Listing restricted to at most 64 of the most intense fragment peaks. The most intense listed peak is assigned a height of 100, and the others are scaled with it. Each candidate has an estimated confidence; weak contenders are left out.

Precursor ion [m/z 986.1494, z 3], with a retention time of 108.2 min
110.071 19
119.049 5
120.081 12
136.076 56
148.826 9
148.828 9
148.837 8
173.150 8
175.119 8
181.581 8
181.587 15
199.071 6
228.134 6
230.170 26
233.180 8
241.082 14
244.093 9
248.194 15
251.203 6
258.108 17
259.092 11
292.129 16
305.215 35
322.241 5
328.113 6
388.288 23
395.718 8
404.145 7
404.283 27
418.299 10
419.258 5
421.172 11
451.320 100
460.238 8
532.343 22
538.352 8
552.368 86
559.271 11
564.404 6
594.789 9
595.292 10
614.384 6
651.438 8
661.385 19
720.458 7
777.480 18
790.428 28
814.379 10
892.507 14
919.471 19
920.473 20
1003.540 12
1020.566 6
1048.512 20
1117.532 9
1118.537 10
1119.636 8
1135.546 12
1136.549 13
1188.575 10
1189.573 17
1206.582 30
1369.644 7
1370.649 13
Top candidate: (+304.21)-VQEEEESAYQEIVQDGS(+79.97)VTK(+304.21) (prob. 0.99)
Theoretical neutral mass: 2955.4247 Da
Precursor mass error: +0.6 ppm
Matched intensity: 66%
Source protein: Antigen 332, DBL-like protein (PF3D7_1149000, Q8IHN4)
Observed mass: 2955.426 Da
Order not fixed by the main ion series: Q10-V13, Q14-S17
Annotated peaks: 136.08 [Imm-Y] | 228.13 [internal-VQ] | 241.08 [internal-EE-H2O] | 244.09 [internal-QD] | 258.11 [internal-QE] | 259.09 [internal-EE] | 292.13 [internal-YQ] | 305.22 [intact tag] | 404.28 [b_1+] | 421.17 [internal-YQE] | 451.32 [y_1+] | 532.34 [b_2+] | 552.37 [y_2+] | 651.44 [y_3+] | 661.39 [b_3+] | 720.46 [y_4-H3PO4+] | 777.48 [y_5-H3PO4+] | 790.43 [b_4+] | 892.51 [y_6-H3PO4+] | 919.47 [b_5+] | 920.47 [b_5+ isotope] | 1020.57 [y_7-H3PO4+] | 1048.51 [b_6+] | 1117.53 [b_7-H2O+] | 1118.54 [y_7+] | 1119.64 [y_8-H3PO4+] | 1135.55 [b_7+] | 1136.55 [b_7+ isotope] | 1188.58 [b_8-H2O+] | 1206.58 [b_8+] | 1369.64 [b_9+]

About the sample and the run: The sample comes from Plasmodium falciparum 3D7. The sample: strain: 3D7; material: schizonts; treatment: compound 2 for 2 h then washout for 15 min; extract: phosphopeptides (SMOAC TiO2 and Fe-NTA), high pH reversed-phase fraction; tmt mix: PKG-GFP control, pkg T695A and pkg T695E lines (rapamycin treated), 3 biological x 2 technical replicates; fraction: 4. Cleaved with trypsin. Precursors were fragmented using HCD; instrument: Orbitrap Eclipse.